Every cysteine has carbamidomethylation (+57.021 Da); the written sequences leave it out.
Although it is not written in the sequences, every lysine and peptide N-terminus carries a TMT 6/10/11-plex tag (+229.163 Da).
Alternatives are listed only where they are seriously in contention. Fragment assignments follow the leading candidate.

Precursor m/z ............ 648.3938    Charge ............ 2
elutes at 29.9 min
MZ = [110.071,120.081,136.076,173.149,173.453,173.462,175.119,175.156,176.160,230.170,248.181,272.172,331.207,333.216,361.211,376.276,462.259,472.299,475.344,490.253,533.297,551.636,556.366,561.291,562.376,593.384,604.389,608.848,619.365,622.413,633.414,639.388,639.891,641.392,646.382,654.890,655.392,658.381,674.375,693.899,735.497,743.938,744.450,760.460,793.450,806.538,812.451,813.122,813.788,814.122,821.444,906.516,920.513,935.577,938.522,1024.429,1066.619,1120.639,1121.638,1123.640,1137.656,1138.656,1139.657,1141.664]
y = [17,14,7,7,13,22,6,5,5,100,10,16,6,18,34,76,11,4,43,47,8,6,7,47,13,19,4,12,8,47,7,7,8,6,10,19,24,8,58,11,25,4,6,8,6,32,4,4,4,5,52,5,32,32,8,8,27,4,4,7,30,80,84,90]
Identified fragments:
| m/z | ion |
|---|---|
| 376.276 | y1 +K |
| 475.344 | y2 +V |
| 622.413 | y3 +F |
| 735.497 | y4 +L |
| 806.538 | y5 +A |
| 935.577 | y6 +E |
| 361.211 | b1 +M |
| 490.253 | b2 +E |
| 561.291 | b3 +A |
| 674.375 | b4 +L |
| 821.444 | b5 +F |
| 920.513 | b6 +V |
| 333.216 | a1 |
| 462.259 | a2 |
| 533.297 | a3 |
| 646.382 | a4 |
| 793.450 | a5 |
| 639.388 | p-H2O++ |
| 120.081 | imm. F |
| 230.170 | tag ion |
| 639.891 | p-H2O++ iso1 |
Candidate: MEALFVK
How sure: firm
Next best: nothing close
Monoisotopic mass: 1294.7725 Da | Explained intensity: 52% | Bond coverage: 6 of 6 | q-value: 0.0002 | From protein: Adenylate kinase 7 (AK7, Q96M32) | Species: Homo sapiens | Order not fixed by the main ion series: none

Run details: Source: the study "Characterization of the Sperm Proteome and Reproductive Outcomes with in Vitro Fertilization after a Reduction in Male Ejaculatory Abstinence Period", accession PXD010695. The origin of the sample is Homo sapiens. Conditions of this sample: material: sperm from semen; clinical group: normal. Digestion protease: trypsin. Note that the data were acquired on Orbitrap Fusion with HCD fragmentation.